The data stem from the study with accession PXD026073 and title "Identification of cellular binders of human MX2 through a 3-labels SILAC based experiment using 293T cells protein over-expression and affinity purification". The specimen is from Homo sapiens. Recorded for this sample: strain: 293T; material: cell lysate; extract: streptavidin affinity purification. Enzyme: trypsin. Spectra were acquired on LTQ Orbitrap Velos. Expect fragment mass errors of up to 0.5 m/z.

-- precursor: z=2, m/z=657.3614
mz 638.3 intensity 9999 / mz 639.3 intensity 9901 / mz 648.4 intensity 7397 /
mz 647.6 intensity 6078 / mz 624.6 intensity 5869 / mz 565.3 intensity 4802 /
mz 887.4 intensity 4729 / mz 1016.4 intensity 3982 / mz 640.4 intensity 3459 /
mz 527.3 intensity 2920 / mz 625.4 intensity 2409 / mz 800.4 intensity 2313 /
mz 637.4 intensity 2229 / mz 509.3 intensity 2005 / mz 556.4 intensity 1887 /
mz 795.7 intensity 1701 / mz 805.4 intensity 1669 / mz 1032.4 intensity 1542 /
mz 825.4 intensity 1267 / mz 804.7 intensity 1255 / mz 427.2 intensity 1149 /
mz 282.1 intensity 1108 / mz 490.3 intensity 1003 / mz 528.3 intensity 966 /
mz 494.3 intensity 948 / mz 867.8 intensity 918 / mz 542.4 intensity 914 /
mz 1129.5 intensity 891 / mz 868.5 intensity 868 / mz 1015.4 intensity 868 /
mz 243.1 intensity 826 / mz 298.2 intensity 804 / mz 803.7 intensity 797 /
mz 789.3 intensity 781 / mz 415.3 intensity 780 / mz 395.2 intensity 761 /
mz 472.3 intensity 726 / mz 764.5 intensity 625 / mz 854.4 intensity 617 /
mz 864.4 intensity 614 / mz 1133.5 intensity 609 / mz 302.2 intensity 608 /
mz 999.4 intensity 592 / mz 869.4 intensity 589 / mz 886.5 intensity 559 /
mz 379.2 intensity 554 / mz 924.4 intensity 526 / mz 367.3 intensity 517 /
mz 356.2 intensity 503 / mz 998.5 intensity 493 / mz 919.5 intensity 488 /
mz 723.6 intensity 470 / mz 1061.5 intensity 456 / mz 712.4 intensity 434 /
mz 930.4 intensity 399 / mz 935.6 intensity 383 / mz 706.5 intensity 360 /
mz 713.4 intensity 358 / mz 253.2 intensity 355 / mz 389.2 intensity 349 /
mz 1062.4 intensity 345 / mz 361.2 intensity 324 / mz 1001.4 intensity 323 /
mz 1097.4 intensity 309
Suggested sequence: ALIESYQNLTR[Label:13C(6)]
ID confidence: 0.99
Formula: C51[13C]6H94N16O19
Precursor error: +0.0 ppm
Intensity explained: 38%
Bond coverage: 9 of 10
From protein: Abl interactor 1 (ABI1, Q8IZP0)
Position in protein: 18-28
Observed mass: 1312.708 Da
Order not fixed by the main ion series: A1-L2
Explained peaks:
mz 638.3 intensity 9999 n/a / mz 639.3 intensity 9901 n/a / mz 648.4 intensity 7397 precursor-H2O++ /
mz 647.6 intensity 6078 n/a / mz 624.6 intensity 5869 n/a / mz 565.3 intensity 4802 y9++ /
mz 887.4 intensity 4729 y7+ / mz 1016.4 intensity 3982 y8+ / mz 640.4 intensity 3459 n/a /
mz 527.3 intensity 2920 n/a / mz 625.4 intensity 2409 n/a / mz 800.4 intensity 2313 y6+ /
mz 637.4 intensity 2229 y5+ / mz 509.3 intensity 2005 y4+ / mz 556.4 intensity 1887 y9-H2O++ /
mz 795.7 intensity 1701 n/a / mz 805.4 intensity 1669 b7+ / mz 1032.4 intensity 1542 b9+ /
mz 825.4 intensity 1267 n/a / mz 804.7 intensity 1255 n/a / mz 427.2 intensity 1149 b4+ /
mz 282.1 intensity 1108 y2+ / mz 490.3 intensity 1003 n/a / mz 528.3 intensity 966 n/a /
mz 494.3 intensity 948 n/a / mz 867.8 intensity 918 n/a / mz 542.4 intensity 914 n/a /
mz 1129.5 intensity 891 y9+ / mz 868.5 intensity 868 n/a / mz 1015.4 intensity 868 b9-NH3+ /
mz 243.1 intensity 826 n/a / mz 298.2 intensity 804 b3+ / mz 803.7 intensity 797 n/a /
mz 789.3 intensity 781 n/a / mz 415.3 intensity 780 n/a / mz 395.2 intensity 761 y3+ /
mz 472.3 intensity 726 n/a / mz 764.5 intensity 625 n/a / mz 854.4 intensity 617 n/a /
mz 864.4 intensity 614 n/a / mz 1133.5 intensity 609 b10+ / mz 302.2 intensity 608 n/a /
mz 999.4 intensity 592 y8-NH3+ / mz 869.4 intensity 589 n/a / mz 886.5 intensity 559 n/a /
mz 379.2 intensity 554 n/a / mz 924.4 intensity 526 n/a / mz 367.3 intensity 517 n/a /
mz 356.2 intensity 503 n/a / mz 998.5 intensity 493 y8-H2O+ / mz 919.5 intensity 488 b8+ /
mz 723.6 intensity 470 n/a / mz 1061.5 intensity 456 n/a / mz 712.4 intensity 434 n/a /
mz 930.4 intensity 399 n/a / mz 935.6 intensity 383 n/a / mz 706.5 intensity 360 n/a /
mz 713.4 intensity 358 n/a / mz 253.2 intensity 355 n/a / mz 389.2 intensity 349 n/a /
mz 1062.4 intensity 345 n/a / mz 361.2 intensity 324 n/a / mz 1001.4 intensity 323 n/a /
mz 1097.4 intensity 309 n/a